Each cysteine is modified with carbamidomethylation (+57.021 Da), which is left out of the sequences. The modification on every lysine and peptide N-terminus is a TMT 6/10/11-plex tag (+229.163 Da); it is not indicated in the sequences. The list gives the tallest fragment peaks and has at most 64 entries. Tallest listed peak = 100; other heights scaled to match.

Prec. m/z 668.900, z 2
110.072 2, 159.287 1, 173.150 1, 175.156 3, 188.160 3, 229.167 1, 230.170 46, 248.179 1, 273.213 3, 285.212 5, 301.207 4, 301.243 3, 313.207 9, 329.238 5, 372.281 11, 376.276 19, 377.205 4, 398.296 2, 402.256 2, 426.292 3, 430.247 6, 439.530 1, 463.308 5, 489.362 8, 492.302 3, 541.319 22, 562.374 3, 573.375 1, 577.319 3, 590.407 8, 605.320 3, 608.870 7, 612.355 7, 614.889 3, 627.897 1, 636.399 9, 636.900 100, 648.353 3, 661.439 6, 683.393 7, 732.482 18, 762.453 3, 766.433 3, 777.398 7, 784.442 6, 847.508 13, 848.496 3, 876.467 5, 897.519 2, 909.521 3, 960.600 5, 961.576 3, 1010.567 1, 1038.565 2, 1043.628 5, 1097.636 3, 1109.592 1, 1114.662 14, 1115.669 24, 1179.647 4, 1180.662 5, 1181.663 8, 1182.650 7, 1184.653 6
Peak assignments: 376.28 is y1, 489.36 is y2, 590.41 is y3, 661.44 is y4, 732.48 is y5, 847.51 is y6, 960.60 is y7, 377.21 is b1, 605.32 is b3, 573.38 is y3-NH3, 426.29 is b2-CH4SO, 541.32 is b3-CH4SO, 612.36 is b4-CH4SO, 683.39 is b5-CH4SO, 784.44 is b6-CH4SO, 897.52 is b7-CH4SO, 577.32 is a3, 636.90 is precursor-CH4SO++, 230.17 is whole tag
Assignment: M(ox)IDAATLK
Confidence: 0.98
Modified residues: oxidation on M1 | Matched intensity: 58% | Bonds covered: 7 of 7 | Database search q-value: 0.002 | Measured neutral mass: 1335.785 Da

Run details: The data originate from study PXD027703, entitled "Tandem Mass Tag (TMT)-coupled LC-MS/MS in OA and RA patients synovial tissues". The analysed material came from Homo sapiens. Conditions of this sample: run type: fraction series; material: synovial tissue; mixed groups: rheumatoid arthritis pools and osteoarthritis pools; extract: high pH reversed-phase peptide fraction. Enzyme: trypsin. Which instrument and fragmentation? Q Exactive and HCD.